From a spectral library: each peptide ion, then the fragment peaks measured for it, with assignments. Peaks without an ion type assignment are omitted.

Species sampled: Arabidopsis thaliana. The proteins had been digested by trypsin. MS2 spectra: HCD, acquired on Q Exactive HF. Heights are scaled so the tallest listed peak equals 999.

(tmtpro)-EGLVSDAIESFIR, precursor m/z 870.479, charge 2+
120.081 ... 181 [immonium F]
158.092 ... 65 [y1-NH3+]
175.119 ... 423 [y1+]
271.176 ... 102 [y2-NH3+]
288.203 ... 48 [y2+]
305.214 ... 138 [tag ion]
406.262 ... 77 [a1+]
434.257 ... 243 [b1+]
435.270 ... 51 [y3+]
491.278 ... 121 [b2+]
522.304 ... 431 [y4+]
576.367 ... 94 [a3+]
604.362 ... 256 [b3+]
651.346 ... 55 [y5+]
703.430 ... 171 [b4+]
790.463 ... 43 [b5+]
835.466 ... 999 [y7+]
861.472 ... 48 [precursor-H2O++]
905.489 ... 236 [b6+]
950.495 ... 72 [y8+]
976.525 ... 238 [b7+]
1037.525 ... 155 [y9+]
1089.614 ... 74 [b8+]
1136.592 ... 127 [y10+]
1218.653 ... 59 [b9+]
1249.677 ... 42 [y11+]
1306.698 ... 317 [y12+]
Estimated confidence: secure